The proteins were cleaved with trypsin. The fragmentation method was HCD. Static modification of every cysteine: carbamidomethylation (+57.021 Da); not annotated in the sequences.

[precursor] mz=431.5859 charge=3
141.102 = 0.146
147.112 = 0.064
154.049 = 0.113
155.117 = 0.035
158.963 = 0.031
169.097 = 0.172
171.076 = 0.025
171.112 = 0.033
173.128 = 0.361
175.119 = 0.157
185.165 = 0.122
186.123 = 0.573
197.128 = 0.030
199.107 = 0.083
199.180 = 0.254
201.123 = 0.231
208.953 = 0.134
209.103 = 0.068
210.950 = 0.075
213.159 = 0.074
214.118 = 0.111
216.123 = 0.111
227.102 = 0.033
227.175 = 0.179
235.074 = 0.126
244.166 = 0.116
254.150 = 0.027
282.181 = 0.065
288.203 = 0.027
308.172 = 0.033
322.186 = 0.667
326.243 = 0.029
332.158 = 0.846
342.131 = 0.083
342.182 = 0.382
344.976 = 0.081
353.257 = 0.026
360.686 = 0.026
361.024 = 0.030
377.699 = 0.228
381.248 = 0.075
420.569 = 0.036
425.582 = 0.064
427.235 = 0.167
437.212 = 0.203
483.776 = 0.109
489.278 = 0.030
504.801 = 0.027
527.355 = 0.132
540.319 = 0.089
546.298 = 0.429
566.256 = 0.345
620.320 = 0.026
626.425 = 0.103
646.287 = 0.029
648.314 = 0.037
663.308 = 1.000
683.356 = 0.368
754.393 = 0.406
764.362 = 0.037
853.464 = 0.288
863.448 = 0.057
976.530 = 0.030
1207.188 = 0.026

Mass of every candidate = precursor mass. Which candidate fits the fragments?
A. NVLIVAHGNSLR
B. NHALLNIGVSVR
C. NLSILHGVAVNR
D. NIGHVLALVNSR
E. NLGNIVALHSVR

A, peptide NVLIVAHGNSLR.

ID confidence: 0.99
Peak assignments:
  175.119 y(1)
  288.203 y(2)
  489.278 y(4)
  546.298 y(5)
  683.356 y(6)
  342.182 y(6)++
  754.393 y(7)
  377.699 y(7)++
  853.464 y(8)
  427.235 y(8)++
  483.776 y(9)++
  540.319 y(10)++
  214.118 b(2)
  186.123 a(2)
  425.582 p-H2O+++
  308.172 int(VAH)
  326.243 int(VLI)